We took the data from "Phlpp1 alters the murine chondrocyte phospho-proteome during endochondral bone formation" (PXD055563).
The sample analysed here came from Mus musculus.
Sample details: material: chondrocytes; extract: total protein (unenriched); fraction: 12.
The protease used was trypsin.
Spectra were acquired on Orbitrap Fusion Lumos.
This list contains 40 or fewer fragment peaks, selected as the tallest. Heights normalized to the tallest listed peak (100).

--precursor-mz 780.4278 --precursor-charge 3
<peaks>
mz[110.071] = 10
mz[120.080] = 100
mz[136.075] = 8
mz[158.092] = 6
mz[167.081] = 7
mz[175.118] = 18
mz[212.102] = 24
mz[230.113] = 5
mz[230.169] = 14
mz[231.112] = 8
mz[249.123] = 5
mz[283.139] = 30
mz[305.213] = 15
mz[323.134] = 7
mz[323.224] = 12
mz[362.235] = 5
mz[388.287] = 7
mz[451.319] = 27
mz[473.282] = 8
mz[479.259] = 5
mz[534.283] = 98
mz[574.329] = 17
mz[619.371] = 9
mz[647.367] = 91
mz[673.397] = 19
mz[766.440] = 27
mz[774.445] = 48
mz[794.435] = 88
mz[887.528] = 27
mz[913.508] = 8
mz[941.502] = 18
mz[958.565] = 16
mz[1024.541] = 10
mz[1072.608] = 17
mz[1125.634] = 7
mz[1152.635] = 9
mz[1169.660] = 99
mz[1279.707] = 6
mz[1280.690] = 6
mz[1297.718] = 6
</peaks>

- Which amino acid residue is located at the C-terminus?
  Arginine, written R.

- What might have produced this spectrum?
  [+304.2071]-GGDLFFTQPNALTVTAQVR
Posterior probability: 99%

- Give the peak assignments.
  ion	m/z
Imm-F	120.080
y11	1169.660
b3	534.283
b4	647.367
b5	794.435
y7	774.445
int. PNA	283.139
a5	766.440
y8	887.528
int. PN	212.102
y6	673.397
b6	941.502
y1	175.118
y10	1072.608
y5	574.329
y9	958.565
whole tag	305.213
b7-H2O	1024.541
y11-NH3	1152.635
a4	619.371
a6	913.508
int. FT-H2O	231.112
y4	473.282
y12-NH3	1280.690
y1-NH3	158.092
y12	1297.718
y12-H2O	1279.707
b1	362.235
int. TQ	230.113
int. FT	249.123